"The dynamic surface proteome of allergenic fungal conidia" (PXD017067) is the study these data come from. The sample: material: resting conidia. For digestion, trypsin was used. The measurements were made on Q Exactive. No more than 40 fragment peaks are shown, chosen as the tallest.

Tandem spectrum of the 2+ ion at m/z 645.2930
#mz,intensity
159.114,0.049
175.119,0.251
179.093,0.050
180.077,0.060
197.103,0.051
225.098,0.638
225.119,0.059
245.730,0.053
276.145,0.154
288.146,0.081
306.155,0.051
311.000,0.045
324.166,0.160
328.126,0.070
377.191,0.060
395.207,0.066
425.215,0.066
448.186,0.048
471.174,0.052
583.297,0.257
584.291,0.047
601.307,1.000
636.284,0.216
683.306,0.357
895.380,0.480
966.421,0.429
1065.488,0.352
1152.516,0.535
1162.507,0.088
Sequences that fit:
- HSVAPDEEYSR | near certain, 99%
Modifications: none | Formula: C54H80N16O21 | Precursor mass error: +2.4 ppm | Matched intensity: 65% | Cleavages seen: 7 of 10 | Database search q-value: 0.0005 | From protein: Glycosyl hydrolase, putative (AFUA_2G00680, Q4WIT8) | Residues: 315-325 | Termini: one end was not made by the enzyme | Order taken from the database: P5-D6, Y9-S10
Fragment ions: 225.098 -> b2, 1152.516 -> y10, 895.380 -> y7, 966.421 -> y8, 683.306 -> y5, 1065.488 -> y9, 175.119 -> y1, 636.284 -> parent-H2O++, 324.166 -> b3, 395.207 -> b4, 425.215 -> y3, 377.191 -> b4-H2O, 471.174 -> int PDEE, 306.155 -> b3-H2O, 197.103 -> a2